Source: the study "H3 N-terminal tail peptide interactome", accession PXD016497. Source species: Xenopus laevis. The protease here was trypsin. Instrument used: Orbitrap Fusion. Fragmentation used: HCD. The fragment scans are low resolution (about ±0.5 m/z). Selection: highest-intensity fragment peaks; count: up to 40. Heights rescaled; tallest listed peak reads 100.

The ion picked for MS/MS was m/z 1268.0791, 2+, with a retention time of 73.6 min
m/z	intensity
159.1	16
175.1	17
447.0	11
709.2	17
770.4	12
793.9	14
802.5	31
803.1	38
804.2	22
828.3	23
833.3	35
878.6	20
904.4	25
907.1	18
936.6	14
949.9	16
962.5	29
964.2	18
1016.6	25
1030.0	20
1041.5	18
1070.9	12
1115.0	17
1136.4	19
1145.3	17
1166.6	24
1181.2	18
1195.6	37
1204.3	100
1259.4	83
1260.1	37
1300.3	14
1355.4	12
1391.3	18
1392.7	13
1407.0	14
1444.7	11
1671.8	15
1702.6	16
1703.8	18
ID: SVDRMEDEELVSEFRTFCQSK
Reliability: 0.90
Modified residues: none
Molecular formula: C106H167N29O39S2
Calculated mass: 2534.1417 Da
Precursor mass error: +0.8 ppm
Matched intensity: 36%
Bonds covered: 5 of 20
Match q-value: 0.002
Taxon: Xenopus laevis
Measured neutral mass: 2534.144 Da
Order not fixed by the main ion series: S1-D7, V11-S12, F14-K21
Annotated peaks:
ion	m/z
b10	1204.3
precursor-18(2+)	1259.4
b7	833.3
b8 or b16(2+)	962.5
y8	1016.6
y9	1145.3
y14	1702.6
a2	159.1
y12	1444.7